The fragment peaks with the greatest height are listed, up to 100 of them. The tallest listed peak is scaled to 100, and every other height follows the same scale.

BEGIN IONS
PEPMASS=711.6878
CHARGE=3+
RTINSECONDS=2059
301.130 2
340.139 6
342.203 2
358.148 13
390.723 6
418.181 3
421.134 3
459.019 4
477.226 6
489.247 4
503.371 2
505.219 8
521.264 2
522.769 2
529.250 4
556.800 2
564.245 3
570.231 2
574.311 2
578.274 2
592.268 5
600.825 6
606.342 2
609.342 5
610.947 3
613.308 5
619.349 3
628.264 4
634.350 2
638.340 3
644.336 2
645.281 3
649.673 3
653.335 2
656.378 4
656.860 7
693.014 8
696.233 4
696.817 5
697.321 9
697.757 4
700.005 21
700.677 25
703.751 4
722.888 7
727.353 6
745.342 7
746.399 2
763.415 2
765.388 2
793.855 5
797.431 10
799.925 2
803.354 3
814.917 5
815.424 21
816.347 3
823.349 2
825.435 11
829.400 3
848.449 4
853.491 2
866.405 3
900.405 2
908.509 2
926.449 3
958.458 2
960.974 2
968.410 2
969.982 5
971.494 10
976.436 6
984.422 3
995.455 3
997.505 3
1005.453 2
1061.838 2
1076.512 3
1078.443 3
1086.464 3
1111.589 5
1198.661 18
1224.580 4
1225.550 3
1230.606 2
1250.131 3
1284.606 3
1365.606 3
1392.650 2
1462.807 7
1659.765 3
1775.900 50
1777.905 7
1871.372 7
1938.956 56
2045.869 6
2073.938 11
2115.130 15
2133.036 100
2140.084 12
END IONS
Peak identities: 342.203 y6++, 390.723 y7++ +P, 1111.589 y10 +PFS, 814.917 y14++, 1775.900 y15 +F, 1938.956 y16 +Y, 969.982 y16++, 358.148 b3 +GHY, 505.219 b4 +F, 866.405 b15++, 763.415 y7-NH3, 997.505 y9-NH3, 960.974 y16-H2O++, 340.139 b3-H2O, 2133.036 precursor, 578.274 internal-FWML
Proposed peptide: GHYFWMLSPFSPPSPARR (prob. 0.90)
Mass error: +0.1 ppm
Cleavages seen: 7 of 17
Measured neutral mass: 2132.042 Da

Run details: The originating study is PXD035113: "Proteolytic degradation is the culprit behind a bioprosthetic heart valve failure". Sampled organism(s): Homo sapiens. Proteins were proteolysed with trypsin. For these measurements the instrument was maXis.